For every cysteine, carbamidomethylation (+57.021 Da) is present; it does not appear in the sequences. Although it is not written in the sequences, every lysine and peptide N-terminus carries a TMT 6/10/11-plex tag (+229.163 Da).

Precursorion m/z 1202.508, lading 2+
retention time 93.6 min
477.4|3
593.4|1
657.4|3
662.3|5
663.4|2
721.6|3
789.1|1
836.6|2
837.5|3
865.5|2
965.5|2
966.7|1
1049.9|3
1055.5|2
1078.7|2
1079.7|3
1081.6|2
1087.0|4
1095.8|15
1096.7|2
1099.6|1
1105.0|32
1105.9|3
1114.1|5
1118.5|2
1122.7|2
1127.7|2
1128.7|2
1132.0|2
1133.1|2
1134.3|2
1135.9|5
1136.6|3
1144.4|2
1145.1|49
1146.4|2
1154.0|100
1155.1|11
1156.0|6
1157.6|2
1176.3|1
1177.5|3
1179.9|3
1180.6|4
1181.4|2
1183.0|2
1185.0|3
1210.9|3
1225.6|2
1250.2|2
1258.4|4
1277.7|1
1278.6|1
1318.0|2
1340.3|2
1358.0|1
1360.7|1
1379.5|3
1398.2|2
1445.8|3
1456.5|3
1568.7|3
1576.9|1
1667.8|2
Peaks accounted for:
- 477.4: y2
- 721.6: y4
- 965.5: y6
- 1179.9: y8
- 662.3: b4
- 1568.7: b11
- 1127.7: b8-98
- 1154.0: parent-98^2+
- 663.4: b4 isotope
- 1128.7: b8-98 isotope
Best hit: ESSES(ph)TNT(ph)TIEDEDTK [tentative, 45%]; alternatively ESSEST(ph)NT(ph)TIEDEDTK [doubtful, 20%]; alternatively ESSES(ph)T(ph)NTTIEDEDTK [doubtful, 15%]; alternatively none of these [doubtful, 20%]
The peaks do not settle the modification site.
Measured neutral mass: 2403.001 Da

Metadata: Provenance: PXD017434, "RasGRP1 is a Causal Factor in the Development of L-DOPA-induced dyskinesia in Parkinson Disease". The sample analysed here came from Mus musculus. Experimental condition: material: striatum; treatment: L-DOPA; extract: phosphopeptide enrichment (Fe-NTA). Cleavage enzyme: trypsin. Acquired on Orbitrap Fusion with CID. Fragment masses are of low resolution, good to about 0.5 m/z.